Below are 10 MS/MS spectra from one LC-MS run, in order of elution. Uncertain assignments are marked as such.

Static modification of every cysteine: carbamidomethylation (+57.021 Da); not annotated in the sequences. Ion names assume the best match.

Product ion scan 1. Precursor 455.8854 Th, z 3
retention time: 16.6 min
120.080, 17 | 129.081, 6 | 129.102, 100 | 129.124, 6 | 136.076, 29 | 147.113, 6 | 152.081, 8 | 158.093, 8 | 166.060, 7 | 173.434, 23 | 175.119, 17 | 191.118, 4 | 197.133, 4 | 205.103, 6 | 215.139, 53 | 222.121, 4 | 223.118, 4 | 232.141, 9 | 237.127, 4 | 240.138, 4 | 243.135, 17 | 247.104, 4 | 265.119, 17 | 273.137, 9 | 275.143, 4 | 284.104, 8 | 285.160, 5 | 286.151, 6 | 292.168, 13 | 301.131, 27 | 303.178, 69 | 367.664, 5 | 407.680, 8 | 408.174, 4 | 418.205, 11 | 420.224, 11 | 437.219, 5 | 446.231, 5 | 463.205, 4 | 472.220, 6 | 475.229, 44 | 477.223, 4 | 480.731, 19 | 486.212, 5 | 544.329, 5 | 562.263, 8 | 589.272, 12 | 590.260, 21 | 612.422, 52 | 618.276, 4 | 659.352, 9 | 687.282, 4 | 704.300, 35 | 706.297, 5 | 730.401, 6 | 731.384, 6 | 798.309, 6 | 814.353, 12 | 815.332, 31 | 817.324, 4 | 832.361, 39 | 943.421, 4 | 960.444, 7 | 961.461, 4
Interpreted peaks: none made
Match: none found

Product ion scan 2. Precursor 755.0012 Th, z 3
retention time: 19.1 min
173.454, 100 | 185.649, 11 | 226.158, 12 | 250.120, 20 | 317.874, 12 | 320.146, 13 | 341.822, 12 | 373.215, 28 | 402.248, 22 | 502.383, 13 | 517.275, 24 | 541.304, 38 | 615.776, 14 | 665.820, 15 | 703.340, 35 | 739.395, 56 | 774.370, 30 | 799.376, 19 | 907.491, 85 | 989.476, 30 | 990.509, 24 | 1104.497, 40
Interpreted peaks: none made
Match: none found

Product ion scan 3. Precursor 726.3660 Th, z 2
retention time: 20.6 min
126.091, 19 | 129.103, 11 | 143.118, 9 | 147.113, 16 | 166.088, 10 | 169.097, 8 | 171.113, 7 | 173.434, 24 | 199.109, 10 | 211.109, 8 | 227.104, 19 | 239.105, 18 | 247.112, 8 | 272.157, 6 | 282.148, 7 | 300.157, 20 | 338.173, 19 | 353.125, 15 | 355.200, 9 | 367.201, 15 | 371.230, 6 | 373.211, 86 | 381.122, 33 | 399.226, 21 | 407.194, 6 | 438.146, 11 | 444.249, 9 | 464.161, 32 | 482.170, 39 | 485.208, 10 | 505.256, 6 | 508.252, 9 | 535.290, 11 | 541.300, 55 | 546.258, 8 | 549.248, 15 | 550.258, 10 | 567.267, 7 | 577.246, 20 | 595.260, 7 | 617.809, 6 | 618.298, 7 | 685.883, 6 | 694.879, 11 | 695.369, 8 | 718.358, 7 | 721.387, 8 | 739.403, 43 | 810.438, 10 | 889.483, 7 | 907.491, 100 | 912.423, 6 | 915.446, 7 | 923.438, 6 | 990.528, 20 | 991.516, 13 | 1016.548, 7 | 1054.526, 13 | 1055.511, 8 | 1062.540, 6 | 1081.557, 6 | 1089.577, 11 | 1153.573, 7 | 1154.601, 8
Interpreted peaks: none made
Match: unassigned

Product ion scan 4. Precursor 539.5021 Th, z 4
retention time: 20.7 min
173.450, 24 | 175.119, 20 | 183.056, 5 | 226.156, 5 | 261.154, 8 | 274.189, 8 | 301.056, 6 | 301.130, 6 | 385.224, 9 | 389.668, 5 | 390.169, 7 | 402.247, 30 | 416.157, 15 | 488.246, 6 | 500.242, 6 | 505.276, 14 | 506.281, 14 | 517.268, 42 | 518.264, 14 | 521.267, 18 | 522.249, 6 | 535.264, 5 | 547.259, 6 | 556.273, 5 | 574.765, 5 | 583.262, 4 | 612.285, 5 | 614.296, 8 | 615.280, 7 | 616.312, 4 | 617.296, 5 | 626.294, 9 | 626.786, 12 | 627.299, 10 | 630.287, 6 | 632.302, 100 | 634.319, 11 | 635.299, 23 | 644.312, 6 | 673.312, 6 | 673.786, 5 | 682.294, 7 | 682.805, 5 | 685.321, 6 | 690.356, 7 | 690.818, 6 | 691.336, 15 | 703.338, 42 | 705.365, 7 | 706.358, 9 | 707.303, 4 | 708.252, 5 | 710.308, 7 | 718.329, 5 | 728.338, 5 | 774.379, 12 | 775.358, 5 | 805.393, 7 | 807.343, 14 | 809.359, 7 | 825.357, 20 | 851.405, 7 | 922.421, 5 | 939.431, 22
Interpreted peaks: none made
Match: unidentified

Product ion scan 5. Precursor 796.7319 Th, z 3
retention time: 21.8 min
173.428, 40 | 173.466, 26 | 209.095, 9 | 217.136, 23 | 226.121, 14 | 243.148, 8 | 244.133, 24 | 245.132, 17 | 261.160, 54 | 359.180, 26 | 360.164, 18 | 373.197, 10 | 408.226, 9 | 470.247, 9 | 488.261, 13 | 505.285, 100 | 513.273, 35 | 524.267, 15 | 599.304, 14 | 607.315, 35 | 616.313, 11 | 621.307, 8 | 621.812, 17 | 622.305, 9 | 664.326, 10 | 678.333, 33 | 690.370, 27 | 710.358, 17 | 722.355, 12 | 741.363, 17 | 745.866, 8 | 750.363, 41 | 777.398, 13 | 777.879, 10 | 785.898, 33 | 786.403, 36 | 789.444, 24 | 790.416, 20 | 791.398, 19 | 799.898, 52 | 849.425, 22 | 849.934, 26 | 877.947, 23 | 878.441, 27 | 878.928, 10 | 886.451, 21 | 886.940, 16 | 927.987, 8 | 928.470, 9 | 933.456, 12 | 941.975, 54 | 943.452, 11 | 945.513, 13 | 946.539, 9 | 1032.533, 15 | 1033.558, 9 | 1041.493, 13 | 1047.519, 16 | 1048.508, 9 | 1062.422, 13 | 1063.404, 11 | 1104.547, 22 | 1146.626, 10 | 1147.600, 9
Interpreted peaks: none made
Match: unidentified

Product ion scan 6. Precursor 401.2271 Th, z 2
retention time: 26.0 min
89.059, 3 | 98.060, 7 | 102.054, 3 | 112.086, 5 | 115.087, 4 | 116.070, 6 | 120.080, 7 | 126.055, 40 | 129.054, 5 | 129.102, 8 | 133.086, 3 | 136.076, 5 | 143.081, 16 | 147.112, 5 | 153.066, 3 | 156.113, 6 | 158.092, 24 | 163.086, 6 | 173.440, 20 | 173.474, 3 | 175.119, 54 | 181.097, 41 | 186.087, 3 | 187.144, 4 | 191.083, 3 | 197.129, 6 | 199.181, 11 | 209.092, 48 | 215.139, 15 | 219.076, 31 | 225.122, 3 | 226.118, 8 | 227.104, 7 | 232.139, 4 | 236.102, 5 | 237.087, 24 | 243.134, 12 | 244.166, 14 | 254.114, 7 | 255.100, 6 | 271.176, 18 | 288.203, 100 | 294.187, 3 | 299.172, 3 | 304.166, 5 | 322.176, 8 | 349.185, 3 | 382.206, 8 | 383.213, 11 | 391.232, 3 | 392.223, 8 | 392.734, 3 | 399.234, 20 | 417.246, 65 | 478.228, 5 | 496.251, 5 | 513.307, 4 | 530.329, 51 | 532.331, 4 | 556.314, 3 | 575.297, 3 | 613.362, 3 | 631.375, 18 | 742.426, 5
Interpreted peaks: none made
Match: unassigned

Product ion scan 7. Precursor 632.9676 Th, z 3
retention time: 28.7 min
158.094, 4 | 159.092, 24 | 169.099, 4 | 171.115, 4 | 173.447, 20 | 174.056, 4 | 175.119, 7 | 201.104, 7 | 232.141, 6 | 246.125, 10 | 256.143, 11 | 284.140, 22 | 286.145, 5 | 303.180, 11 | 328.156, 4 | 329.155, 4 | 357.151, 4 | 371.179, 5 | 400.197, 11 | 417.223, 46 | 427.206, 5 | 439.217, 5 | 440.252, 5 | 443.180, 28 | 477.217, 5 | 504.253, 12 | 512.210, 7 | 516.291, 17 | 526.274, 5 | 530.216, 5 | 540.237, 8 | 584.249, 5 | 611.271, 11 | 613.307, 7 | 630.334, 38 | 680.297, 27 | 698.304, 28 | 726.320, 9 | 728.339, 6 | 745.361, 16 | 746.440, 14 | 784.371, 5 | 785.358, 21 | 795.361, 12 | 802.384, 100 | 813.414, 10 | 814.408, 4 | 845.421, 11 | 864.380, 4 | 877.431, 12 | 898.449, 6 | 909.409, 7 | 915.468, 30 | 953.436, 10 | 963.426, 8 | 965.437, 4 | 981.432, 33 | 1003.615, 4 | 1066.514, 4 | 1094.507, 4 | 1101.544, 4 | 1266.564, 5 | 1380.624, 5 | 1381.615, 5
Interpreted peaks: none made
Match: no confident match

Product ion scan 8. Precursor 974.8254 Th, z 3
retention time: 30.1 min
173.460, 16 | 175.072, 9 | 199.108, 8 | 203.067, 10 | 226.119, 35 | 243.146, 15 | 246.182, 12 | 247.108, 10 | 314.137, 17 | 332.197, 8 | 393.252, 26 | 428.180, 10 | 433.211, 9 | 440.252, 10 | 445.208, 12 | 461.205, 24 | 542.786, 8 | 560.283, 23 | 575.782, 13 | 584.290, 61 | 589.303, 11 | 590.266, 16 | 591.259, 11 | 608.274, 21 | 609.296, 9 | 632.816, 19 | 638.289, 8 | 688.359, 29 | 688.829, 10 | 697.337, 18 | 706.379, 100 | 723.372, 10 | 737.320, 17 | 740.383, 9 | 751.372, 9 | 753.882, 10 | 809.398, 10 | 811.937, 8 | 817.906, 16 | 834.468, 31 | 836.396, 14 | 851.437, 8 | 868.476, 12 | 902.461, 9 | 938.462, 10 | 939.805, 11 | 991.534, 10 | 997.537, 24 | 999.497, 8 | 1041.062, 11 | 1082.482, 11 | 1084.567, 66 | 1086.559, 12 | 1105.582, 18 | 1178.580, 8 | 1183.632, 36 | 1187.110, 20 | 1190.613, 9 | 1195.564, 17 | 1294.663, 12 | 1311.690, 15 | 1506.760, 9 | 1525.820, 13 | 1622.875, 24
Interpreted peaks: none made
Match: unassigned

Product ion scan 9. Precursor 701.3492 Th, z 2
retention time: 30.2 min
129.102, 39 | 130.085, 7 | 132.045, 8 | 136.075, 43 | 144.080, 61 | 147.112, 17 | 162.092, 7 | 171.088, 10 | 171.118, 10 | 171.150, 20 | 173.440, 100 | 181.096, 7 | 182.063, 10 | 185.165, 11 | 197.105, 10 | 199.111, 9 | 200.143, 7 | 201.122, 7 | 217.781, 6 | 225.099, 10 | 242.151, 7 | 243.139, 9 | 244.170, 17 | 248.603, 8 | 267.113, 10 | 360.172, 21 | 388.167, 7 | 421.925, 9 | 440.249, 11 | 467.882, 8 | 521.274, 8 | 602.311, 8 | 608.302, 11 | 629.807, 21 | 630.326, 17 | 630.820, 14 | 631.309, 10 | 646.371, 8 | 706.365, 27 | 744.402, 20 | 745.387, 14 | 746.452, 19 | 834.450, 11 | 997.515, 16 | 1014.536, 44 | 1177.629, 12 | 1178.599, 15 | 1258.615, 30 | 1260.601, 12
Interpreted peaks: none made
Match: not identified

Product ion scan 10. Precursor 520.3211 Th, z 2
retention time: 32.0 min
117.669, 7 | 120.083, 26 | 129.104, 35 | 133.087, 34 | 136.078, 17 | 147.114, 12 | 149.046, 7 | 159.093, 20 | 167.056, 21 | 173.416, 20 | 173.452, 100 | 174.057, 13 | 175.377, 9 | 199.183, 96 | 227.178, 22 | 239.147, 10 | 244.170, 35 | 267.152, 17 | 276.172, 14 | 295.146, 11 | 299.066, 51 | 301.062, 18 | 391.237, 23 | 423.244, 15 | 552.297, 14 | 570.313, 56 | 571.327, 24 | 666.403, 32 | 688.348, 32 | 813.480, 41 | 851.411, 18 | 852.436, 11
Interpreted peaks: 120.083 -> imm F | 129.104 -> y1-18 | 147.114 -> y1 | 199.183 -> a2 | 227.178 -> b2 | 244.170 -> y2 | 391.237 -> y3 | 423.244 -> internal FFK | 570.313 -> internal FFKF | 666.403 -> y5 | 813.480 -> y6
Match: LIFFKFPK
Match confidence: 0.85
Residues whose order the peaks leave open: F4-K5

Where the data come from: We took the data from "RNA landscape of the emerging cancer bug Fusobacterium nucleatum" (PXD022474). Derived from Fusobacterium nucleatum subsp. nucleatum ATCC 23726. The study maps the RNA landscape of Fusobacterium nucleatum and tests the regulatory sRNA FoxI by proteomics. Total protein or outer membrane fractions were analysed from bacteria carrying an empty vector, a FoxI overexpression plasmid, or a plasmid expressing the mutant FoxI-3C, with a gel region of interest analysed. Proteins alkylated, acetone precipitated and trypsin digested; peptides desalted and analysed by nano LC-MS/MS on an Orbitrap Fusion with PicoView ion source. The sample: strain: ATCC 23726. Digestion enzyme: trypsin. Data were collected with HCD fragmentation on Orbitrap Fusion.